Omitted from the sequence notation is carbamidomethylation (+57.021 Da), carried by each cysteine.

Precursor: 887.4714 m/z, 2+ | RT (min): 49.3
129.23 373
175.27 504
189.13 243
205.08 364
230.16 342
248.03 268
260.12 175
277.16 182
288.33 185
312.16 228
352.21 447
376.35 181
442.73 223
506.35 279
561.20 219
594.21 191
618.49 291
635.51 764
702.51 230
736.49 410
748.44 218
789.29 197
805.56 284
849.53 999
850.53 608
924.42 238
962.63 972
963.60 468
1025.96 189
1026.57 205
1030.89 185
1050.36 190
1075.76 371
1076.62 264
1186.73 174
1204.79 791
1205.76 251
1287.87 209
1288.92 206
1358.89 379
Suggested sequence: M(+15.99)GFAM(+15.99)ELILTPIIHR
How sure: 99%
Formula: C80H132N20O21S2
Precursor error: -2.0 ppm
Matched intensity: 59%
Backbone bonds with an ion: 10 of 14
Protein match: Phosphoribulokinase (C7K08_04410, A0A2P7EG43)
Residues: 277-291
Order not shown by the fragments: M1-G2, A4-M5, P11-I13
Fragment assignments: y1+ at 175.27 | y2+ at 312.16 | y5+ at 635.51 | y6+ at 736.49 | y7+ at 849.53 | y8+ at 962.63 | y9+ at 1075.76 | y10+ at 1204.79 | b2+ at 205.08 | b3+ at 352.21 | y5-NH3+ at 618.49 | y10-H2O+ at 1186.73 | y7+ M+1 at 850.53 | y8+ M+1 at 963.60 | y9+ M+1 at 1076.62 | y10+ M+1 at 1205.76

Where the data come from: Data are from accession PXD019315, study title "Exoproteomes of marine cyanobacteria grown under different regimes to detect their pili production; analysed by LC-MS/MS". The sample is from Synechococcus sp. Recorded for this sample: strain: WH7803; genotype: wild type; medium: ASW medium. The peptides result from digestion with trypsin. MS instrument: Orbitrap Fusion | fragmentation: HCD. MS2 resolution: low (0.5 m/z tolerance).